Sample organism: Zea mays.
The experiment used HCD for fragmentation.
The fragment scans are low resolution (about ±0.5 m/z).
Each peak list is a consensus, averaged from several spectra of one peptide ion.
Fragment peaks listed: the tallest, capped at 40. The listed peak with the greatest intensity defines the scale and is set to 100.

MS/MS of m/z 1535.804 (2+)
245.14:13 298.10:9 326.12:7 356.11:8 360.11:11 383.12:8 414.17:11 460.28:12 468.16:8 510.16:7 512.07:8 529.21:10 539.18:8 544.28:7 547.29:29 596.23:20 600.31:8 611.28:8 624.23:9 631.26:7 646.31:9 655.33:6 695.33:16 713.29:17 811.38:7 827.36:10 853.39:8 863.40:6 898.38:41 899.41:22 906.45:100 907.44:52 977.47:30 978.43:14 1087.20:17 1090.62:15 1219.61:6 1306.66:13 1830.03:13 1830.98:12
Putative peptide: GELAATAVNAPM[+15.9949]VPAEILSELAPYVSLAEK
Match probability: 0.90
Modified residues: oxidation on M12
Calculated mass: 3069.5944 Da
Explained intensity: 73%
Stretches of unproven order: G1-V8, P11-V13, P14-L18, L21-A22, P23-Y24, L27-K30
Peak labels:
a(5) 414.17
y(4) 460.28
y(5)-H2O 529.21
y(5) 547.29
b(7)-H2O 596.23
y(6) 646.31
b(8)-H2O 695.33
b(8) 713.29
b(9) 827.36
b(10) 898.38
b(10) 13C 899.41
y(8) 906.45
y(8) 13C 907.44
y(9) or b(11)-H2O 977.47
y(20) 2+ 1087.20
y(10) 1090.62
y(11) 1219.61
y(12) 1306.66
y(17) 1830.03
y(17) 13C 1830.98